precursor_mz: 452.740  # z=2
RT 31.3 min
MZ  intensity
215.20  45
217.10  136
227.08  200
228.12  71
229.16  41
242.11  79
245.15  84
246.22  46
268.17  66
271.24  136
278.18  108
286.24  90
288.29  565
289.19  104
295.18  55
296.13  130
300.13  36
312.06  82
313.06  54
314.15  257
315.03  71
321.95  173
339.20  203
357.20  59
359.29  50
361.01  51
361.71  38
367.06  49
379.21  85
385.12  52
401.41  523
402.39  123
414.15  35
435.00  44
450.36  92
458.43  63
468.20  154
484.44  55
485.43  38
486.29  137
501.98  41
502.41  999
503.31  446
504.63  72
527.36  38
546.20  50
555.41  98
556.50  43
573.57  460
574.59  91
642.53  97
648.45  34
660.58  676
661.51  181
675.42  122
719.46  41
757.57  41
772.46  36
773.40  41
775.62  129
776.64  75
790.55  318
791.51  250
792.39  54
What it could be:
#1 EDSATILR (high, 99%)
Modifications: none | Theoretical neutral mass: 903.4662 Da | Bond coverage: 6 of 7 | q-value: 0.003 | Order taken from the database: L7-R8
Ions assigned: 502.41 y4 | 660.58 y6 | 288.29 y2 | 401.41 y3 | 573.57 y5 | 503.31 y4 iso1 | 314.15 b3-H2O | 661.51 y6 iso1 | 486.29 b5-H2O | 775.62 y7 | 402.39 y3 iso1 | 642.53 y6-H2O | 574.59 y5 iso1 | 245.15 b2 | 776.64 y7 iso1 | 484.44 y4-H2O | 757.57 y7-H2O

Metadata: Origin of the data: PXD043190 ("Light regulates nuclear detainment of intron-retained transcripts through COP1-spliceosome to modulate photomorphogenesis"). The sample analysed here came from Arabidopsis thaliana. Recorded for this sample: genotype: DCS4 overexpression (Flag tag); treatment: immunoprecipitation bait DCS4 (Flag tag). The proteins were cleaved with trypsin. The mass spectrometer used was Orbitrap Fusion, with HCD as the fragmentation method. Fragment m/z values are accurate only to about 0.5.